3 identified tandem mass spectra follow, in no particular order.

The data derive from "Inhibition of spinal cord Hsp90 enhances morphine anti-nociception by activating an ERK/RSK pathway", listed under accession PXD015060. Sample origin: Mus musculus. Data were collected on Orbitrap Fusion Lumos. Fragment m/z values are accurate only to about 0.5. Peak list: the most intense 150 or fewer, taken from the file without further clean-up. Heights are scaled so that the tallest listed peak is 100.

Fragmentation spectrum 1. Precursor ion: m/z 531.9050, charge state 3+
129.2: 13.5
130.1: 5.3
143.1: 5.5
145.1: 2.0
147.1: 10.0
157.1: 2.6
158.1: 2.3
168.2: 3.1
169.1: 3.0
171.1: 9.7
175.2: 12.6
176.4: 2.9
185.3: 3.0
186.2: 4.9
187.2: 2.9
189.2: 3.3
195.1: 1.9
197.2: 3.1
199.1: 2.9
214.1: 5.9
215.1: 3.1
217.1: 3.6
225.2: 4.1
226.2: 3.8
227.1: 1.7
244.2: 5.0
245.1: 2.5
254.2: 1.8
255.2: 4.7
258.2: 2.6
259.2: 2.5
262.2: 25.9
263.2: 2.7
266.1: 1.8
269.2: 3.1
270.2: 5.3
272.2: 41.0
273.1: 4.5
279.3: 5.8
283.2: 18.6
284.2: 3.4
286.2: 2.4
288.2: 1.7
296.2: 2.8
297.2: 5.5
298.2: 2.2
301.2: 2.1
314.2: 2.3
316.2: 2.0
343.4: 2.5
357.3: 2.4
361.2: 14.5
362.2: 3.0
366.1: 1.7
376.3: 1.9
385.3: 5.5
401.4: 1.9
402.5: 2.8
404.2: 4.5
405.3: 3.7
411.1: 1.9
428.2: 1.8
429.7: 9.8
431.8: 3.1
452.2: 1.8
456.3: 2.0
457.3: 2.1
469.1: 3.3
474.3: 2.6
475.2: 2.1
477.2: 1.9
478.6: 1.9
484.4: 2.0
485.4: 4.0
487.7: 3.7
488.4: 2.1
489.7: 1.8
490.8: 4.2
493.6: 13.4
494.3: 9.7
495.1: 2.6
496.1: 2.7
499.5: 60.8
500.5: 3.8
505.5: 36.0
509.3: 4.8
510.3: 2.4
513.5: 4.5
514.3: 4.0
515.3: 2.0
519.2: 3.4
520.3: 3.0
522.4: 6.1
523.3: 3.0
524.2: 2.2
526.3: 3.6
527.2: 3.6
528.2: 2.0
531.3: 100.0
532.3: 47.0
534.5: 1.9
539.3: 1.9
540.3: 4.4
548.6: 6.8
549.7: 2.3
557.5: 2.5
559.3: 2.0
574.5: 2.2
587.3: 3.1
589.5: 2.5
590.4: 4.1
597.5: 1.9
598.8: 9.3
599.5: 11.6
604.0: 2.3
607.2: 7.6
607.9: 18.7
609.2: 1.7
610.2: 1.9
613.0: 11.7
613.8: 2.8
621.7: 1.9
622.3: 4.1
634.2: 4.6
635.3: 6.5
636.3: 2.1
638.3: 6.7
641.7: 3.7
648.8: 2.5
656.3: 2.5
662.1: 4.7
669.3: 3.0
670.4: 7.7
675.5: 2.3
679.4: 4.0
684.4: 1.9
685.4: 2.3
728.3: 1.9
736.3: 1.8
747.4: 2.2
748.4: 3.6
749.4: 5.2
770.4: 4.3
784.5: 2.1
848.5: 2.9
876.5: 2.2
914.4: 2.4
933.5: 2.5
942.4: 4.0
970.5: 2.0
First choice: RGS[Phospho]PEEATEREPR 95%
Theoretical neutral mass: 1592.6944 Da; Error: -0.8 ppm; Share of listed intensity explained: 26%; Cleavages seen: 6 of 12; Protein: Voltage-dependent N-type calcium channel subunit alpha-1B (Cacna1b, O55017); Taxon: Mus musculus; Order not fixed by the main ion series: R1-G2, S3-E5, A7-E9, R10-E11
Ion assignments: 175.2 = y1 +R | 272.2 = y2 +P | 279.3 = y4^2 +RE | 429.7 = y7^2 +ATE | 214.1 = b2 +RG | 607.2 = b5 +S[Phospho]PE | 736.3 = b6 +E | 385.3 = y6-H2O^2 | 670.4 = y12-H3PO4^2 | 283.2 = b3-H3PO4 | 509.3 = b5-H3PO4 | 638.3 = b6-H3PO4 | 548.6 = b10-H3PO4^2 | 613.0 = b11-H3PO4^2 | 129.2 = a1 | 186.2 = a2 | 598.8 = y10-NH3^2 or y10-H2O^2 | 499.5 = precursor-H3PO4^3

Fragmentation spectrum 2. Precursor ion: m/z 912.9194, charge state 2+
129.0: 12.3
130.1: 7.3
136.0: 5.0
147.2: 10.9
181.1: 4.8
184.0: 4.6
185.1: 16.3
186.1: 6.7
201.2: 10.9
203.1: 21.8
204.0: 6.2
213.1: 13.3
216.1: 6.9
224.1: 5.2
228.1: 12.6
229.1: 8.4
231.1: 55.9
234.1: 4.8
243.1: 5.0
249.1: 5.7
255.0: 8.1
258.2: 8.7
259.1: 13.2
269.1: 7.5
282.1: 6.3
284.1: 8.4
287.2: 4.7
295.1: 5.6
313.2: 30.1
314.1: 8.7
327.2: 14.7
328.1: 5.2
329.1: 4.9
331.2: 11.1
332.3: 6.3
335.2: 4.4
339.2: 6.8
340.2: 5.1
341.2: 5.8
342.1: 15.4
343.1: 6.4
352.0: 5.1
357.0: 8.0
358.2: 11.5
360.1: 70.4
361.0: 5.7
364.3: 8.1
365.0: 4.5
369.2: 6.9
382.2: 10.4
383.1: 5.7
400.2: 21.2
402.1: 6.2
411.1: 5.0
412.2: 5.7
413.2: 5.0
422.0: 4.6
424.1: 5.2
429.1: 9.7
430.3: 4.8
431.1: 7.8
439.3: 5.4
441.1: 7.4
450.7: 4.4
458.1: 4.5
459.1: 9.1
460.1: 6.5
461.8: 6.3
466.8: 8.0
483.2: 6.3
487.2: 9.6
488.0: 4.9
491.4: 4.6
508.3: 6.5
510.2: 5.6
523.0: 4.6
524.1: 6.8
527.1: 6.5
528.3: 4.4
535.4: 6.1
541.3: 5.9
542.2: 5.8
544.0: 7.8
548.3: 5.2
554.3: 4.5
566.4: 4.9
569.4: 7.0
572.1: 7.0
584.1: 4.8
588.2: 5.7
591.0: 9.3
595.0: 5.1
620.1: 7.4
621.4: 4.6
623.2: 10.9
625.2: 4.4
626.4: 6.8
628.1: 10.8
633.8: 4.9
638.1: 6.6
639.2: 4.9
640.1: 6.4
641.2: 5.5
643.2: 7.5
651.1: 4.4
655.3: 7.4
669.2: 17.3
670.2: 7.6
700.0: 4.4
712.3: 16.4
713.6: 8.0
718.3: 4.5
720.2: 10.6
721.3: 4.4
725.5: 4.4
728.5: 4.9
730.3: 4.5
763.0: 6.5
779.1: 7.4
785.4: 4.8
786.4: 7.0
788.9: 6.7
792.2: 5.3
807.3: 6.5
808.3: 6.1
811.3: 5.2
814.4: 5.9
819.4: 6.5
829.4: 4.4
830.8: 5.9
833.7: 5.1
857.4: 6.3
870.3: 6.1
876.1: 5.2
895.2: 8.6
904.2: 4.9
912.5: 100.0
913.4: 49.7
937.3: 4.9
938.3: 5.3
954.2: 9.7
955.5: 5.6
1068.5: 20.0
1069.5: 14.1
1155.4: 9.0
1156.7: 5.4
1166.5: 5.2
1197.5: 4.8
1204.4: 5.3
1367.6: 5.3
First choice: TEEVLSPDGSPSKS[Phospho]PSK 90%; alternatively TEEVLSPDGSPS[Phospho]KSPSK 5%
The site of the modification is ambiguous.
Theoretical neutral mass: 1823.8190 Da; Error: +2.9 ppm; Share of listed intensity explained: 28%; Cleavages seen: 9 of 16; Protein: Gamma-adducin (Add3, Q9QYB5); Taxon: Mus musculus; Order not fixed by the main ion series: T1-E2, L5-S6, D8-S12, K13-S14
Ion assignments (top candidate): 147.2 = y1 +K | 234.1 = y2 +S | 331.2 = y3 +P | 626.4 = y5 +KS[Phospho] | 1069.5 = y10 | 535.4 = y10^2 | 1166.5 = y11 +P | 231.1 = b2 +TE | 360.1 = b3 +E | 459.1 = b4 +V | 216.1 = y2-H2O | 313.2 = y3-H2O | 400.2 = y4-H3PO4 | 528.3 = y5-H3PO4 | 712.3 = y7-H3PO4 | 792.2 = y7-H2O | 1068.5 = y11-H3PO4 | 1155.4 = y12-H3PO4 | 1367.6 = y14-H3PO4 | 213.1 = b2-H2O | 342.1 = b3-H2O | 554.3 = b5-H2O | 203.1 = a2 | 361.0 = b3+i

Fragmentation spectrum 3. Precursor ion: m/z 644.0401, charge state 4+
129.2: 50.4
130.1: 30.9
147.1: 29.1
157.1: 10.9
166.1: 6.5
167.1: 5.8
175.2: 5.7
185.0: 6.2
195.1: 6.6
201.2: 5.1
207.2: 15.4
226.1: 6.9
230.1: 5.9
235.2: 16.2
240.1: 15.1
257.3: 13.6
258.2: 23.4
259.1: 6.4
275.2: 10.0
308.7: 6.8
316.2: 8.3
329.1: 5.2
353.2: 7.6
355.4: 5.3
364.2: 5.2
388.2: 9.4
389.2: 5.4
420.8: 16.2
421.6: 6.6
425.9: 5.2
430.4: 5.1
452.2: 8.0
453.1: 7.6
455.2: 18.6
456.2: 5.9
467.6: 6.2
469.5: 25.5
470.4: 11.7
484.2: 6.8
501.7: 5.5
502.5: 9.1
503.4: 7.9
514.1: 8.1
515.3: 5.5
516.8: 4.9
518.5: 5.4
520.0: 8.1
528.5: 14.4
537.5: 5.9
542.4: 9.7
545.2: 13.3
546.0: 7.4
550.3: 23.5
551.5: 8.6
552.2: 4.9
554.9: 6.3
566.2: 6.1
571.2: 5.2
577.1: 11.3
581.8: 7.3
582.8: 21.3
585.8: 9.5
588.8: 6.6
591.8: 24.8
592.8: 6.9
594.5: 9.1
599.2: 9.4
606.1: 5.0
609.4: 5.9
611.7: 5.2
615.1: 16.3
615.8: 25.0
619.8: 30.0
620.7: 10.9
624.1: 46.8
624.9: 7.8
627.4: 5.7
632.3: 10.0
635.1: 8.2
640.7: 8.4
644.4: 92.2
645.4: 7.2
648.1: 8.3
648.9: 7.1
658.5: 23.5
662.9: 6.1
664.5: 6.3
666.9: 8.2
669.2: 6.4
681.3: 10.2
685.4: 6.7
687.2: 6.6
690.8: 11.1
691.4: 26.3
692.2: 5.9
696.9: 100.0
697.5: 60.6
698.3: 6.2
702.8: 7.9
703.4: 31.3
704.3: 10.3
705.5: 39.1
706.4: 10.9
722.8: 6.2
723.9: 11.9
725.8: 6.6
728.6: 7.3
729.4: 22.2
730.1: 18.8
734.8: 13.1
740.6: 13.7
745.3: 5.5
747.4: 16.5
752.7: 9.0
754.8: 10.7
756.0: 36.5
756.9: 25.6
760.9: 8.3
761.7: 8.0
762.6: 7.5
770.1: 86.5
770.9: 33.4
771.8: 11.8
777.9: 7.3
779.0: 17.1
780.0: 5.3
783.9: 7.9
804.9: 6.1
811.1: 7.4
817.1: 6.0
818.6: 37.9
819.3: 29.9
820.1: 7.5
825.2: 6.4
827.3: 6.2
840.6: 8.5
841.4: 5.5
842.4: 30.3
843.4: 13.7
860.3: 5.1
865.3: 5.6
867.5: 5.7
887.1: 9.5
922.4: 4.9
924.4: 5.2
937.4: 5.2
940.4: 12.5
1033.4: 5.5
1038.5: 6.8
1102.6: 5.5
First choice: RT[Phospho]QSSGQDGRPQEEPHAEDLQK 98%
Theoretical neutral mass: 2572.1303 Da; Error: +0.4 ppm; Share of listed intensity explained: 31%; Cleavages seen: 9 of 21; Protein: Phosphatidylinositol 4-phosphate 5-kinase type-1 gamma (Pip5k1c, O70161); Taxon: Mus musculus; Order not fixed by the main ion series: R1-Q7, G9-E14, E18-D19
Ion assignments: 147.1 = y1 +K | 275.2 = y2 +Q | 388.2 = y3 +L | 632.3 = y5 +ED | 703.4 = y6 +A | 840.6 = y7 +H | 937.4 = y8 +P | 825.2 = b7 | 940.4 = b8 +D | 258.2 = y2-NH3 | 240.1 = b2-H3PO4 | 455.2 = b4-H3PO4 | 599.2 = b6-H3PO4 | 842.4 = b8-H3PO4 | 528.5 = b10-H3PO4^2 | 705.5 = b13-H3PO4^2 | 770.1 = b14-H3PO4^2 | 887.1 = b16-H3PO4^2 | 696.9 = b19-H3PO4^3 | 129.2 = a1 | 577.1 = b11-H3PO4^2 or b10^2 | 818.6 = b15-H3PO4^2 or b14^2 | 619.8 = precursor-H3PO4^4 | 456.2 = b4-H3PO4+i | 704.3 = y6+i | 841.4 = y7+i | 843.4 = b8-H3PO4+i